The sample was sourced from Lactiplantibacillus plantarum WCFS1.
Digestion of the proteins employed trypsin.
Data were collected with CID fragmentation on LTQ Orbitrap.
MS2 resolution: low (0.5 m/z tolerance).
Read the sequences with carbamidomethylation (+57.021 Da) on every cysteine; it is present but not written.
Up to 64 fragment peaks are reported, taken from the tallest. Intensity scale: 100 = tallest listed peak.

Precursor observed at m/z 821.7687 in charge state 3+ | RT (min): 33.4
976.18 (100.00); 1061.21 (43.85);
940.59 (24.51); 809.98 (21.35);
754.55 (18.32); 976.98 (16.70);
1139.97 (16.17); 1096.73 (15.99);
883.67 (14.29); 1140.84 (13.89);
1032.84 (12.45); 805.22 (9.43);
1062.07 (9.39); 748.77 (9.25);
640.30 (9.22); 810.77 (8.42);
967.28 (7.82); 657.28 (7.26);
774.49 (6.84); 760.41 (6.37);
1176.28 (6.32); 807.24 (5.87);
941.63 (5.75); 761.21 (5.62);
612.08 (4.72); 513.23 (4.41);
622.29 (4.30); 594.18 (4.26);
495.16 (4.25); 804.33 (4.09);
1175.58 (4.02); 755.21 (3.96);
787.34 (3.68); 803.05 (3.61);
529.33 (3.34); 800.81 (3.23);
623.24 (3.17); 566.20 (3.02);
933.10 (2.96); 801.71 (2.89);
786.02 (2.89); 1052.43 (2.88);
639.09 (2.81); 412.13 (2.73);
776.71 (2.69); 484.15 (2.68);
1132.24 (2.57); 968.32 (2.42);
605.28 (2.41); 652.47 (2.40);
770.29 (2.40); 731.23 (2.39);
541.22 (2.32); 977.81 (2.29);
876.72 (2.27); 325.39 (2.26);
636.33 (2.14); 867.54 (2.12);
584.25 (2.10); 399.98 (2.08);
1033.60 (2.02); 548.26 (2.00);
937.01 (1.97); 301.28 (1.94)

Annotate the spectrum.
652.47 y4
774.49 y12++
809.98 y13++ +A
883.67 y14++ +F
940.59 y15++ +N
976.18 y16++ +A
1032.84 y17++ +I
1061.21 y18++ +G
1096.73 y19++ +A
1139.97 y20++ +S
1175.58 y21++ +A
513.23 b6
584.25 b7 +A
754.55 y20-H2O+++

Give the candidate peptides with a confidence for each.
IASAGIANFAPLDEQNAKRWYK, very strong

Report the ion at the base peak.
The ion observed at m/z 976.18 is y16++. It represents the last 16 residues (ANFAPLDEQNAKRWYK), charge 2+.

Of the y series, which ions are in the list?
y4, y12, y13, y14, y15, y16, y17, y18, y19, y20 and y21.

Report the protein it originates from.
Adherence protein, chitin-binding domain (lp_1697, F9UP60), residues 82 to 103.